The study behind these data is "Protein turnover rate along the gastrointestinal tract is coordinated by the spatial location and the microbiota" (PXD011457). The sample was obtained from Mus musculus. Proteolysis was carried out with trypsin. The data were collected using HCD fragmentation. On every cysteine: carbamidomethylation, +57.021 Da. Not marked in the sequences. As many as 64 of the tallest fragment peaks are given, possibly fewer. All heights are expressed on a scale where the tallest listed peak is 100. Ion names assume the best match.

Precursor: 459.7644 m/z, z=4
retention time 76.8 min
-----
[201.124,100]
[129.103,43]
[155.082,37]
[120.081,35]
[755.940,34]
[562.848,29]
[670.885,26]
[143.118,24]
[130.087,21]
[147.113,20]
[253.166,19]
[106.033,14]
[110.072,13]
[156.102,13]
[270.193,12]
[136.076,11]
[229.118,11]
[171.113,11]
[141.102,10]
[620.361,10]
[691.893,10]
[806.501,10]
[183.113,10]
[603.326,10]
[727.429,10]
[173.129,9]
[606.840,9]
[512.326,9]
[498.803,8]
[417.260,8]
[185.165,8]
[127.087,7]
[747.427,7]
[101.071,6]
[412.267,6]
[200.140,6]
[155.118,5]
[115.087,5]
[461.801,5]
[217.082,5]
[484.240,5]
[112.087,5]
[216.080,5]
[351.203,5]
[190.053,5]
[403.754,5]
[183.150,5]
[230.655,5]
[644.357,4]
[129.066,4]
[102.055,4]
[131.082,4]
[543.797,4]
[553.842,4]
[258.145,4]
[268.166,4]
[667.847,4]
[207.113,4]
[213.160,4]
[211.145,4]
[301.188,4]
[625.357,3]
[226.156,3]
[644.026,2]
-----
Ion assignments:
- 147.113: y1
- 301.188: y3
- 412.267: y7^2
- 461.801: y8^2
- 512.326: y9^2
- 562.848: y10^2
- 620.361: y11^2
- 670.885: y12^2
- 727.429: y13^2
- 755.940: y14^2
- 229.118: b2
- 129.103: y1-18
- 130.087: y1-17
- 226.156: y2-18
- 806.501: y7-17
- 403.754: y7-17^2
- 553.842: y10-18^2
- 747.427: y14-17^2
- 201.124: a2
- 127.087: internal-PG-28
- 143.118: internal-GL-28
- 155.082: internal-PG
- 171.113: internal-GL
- 183.150: internal-IP-28
- 211.145: internal-IP
- 217.082: internal-TD
- 268.166: internal-IPG
- 270.193: internal-RL
- 484.240: internal-PGLTD
- 112.087: Imm-R-17
Sequence: DIPGLTDTTVPRRLGPK [99%]
Modifications: none; Chemical formula: C80H138N24O25; Intensity explained: 63%; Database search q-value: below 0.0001; Neutral mass: 1835.028 Da; Residues the ladder does not order: D1-I2, P11-L14, G15-P16